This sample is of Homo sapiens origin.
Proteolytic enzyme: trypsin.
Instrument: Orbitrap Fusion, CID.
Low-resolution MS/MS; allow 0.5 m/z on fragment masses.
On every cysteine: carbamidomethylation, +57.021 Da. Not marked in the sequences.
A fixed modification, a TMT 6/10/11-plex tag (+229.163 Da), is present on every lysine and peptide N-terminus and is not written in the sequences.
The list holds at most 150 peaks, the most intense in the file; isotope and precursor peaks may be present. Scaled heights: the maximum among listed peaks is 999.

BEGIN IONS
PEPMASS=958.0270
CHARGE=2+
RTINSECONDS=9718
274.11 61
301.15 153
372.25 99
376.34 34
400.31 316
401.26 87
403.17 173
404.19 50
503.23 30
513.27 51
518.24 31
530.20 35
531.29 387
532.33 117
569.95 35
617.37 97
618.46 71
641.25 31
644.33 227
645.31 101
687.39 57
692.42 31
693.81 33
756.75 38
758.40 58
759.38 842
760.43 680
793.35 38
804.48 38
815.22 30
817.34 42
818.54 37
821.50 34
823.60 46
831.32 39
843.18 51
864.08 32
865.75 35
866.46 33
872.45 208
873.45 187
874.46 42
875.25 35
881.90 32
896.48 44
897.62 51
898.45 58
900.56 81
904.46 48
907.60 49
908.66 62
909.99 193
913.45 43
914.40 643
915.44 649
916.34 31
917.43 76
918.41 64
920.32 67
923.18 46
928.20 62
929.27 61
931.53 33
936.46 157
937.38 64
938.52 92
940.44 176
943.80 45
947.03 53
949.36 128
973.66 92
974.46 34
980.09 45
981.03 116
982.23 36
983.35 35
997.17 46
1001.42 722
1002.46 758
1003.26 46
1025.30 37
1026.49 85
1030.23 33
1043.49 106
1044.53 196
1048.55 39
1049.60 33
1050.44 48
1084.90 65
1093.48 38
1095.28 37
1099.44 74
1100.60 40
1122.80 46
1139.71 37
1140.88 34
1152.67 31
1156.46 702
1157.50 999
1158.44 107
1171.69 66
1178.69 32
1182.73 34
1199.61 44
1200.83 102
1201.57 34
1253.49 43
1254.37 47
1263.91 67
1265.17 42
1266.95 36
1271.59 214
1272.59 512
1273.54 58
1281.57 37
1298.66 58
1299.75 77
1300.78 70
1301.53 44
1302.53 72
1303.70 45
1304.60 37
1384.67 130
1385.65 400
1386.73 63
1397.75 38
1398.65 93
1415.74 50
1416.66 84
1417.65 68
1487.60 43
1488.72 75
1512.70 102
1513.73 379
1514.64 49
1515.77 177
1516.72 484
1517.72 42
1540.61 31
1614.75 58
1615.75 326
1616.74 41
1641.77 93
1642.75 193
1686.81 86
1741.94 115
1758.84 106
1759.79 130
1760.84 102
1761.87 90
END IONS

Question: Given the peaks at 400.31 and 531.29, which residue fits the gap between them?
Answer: They sit 130.98 apart, and that matches methionine (M) (residue mass 131.04).

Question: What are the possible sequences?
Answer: AVMIDLEPTVVDEVR
How sure: very strong
Next best: -

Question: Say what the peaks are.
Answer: y2 274.11, b1 301.15, a2 372.25, b2 400.31, b2 M+1 401.26, y3 403.17, y3 M+1 404.19, a3 503.23, b3-H2O 513.27, y4 518.24, b3 531.29, b3 M+1 532.33, y5 617.37, b4 644.33, b4 M+1 645.31, b5 759.38, y7 817.34, b6 872.45, y8-H2O 896.48, y8 914.40, b7 1001.42, y9-NH3 1026.49, y9 1043.49, y10 1156.46, b9 1199.61, y11-H2O 1253.49, y11 1271.59, b10 1298.66, y12 1384.67, b11 1397.75, b12 1512.70, y13 1515.77, y14 1614.75, b13 1641.77

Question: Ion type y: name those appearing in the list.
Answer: y2, y3, y4, y5, y7, y8, y9, y10, y11, y12, y13 and y14.